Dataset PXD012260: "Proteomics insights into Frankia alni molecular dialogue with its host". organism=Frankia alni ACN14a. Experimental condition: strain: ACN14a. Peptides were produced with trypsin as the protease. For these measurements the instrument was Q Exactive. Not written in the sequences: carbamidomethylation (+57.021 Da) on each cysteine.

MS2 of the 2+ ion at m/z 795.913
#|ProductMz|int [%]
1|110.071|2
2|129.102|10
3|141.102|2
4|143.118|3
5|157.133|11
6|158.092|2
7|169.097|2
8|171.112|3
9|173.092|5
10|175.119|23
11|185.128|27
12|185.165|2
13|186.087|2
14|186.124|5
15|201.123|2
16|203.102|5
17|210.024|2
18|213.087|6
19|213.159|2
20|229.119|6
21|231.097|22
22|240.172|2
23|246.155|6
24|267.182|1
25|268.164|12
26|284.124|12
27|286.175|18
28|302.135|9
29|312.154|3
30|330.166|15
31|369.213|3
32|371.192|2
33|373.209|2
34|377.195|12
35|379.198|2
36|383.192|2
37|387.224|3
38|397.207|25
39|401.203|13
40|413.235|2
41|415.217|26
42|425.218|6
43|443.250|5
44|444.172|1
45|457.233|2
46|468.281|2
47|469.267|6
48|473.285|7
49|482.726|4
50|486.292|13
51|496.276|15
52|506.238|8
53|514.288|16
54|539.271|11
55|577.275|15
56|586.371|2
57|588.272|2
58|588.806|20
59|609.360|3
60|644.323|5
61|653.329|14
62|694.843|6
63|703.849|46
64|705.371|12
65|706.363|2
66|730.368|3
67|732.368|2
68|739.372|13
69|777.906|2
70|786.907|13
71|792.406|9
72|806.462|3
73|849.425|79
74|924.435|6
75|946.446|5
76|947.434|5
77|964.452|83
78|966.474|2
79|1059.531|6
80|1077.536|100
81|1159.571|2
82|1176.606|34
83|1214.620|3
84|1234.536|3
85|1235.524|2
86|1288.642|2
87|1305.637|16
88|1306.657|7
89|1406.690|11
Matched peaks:
157.133 a2
158.092 y1-NH3
173.092 internal AT
175.119 y1
185.128 b2
185.165 internal VL-CO
201.123 internal EV-CO
203.102 internal TE-CO
213.087 internal TE-H2O
213.159 internal VL
229.119 internal EV
231.097 internal TE
246.155 y2
268.164 b3-H2O
284.124 internal ATE-H2O
286.175 b3
302.135 internal ATE
312.154 internal TEV-H2O
330.166 internal TEV
377.195 y3
387.224 a4
397.207 b4-H2O
401.203 internal ATEV
415.217 b4
425.218 y8++
443.250 internal TEVL
482.726 y9++
486.292 a5
496.276 b5-H2O
506.238 y4
514.288 b5
539.271 y10++
577.275 y5
588.806 y11++
609.360 b6-H2O
644.323 y12-H2O++
653.329 y12++
694.843 y13-H2O++
703.849 y13++
705.371 y6
730.368 y14-H2O++
739.372 y14++
786.907 p-H2O++
792.406 y7
849.425 y8
946.446 y9-H2O
947.434 y9-NH3
964.452 y9
1059.531 y10-H2O
1077.536 y10
1159.571 y11-NH3
1176.606 y11
1214.620 b12
1305.637 y12
1406.690 y13
Match: LATEVLDGSKAEMAR 0.99
Modifications: none; Elemental formula: C66H115N19O24S; Theoretical neutral mass: 1589.8083 Da; Share of listed intensity explained: 90%; Cleavages seen: 14 of 14; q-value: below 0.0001; Taxon: Frankia alni; Precursor neutral mass: 1589.811 Da; Order taken from the database: none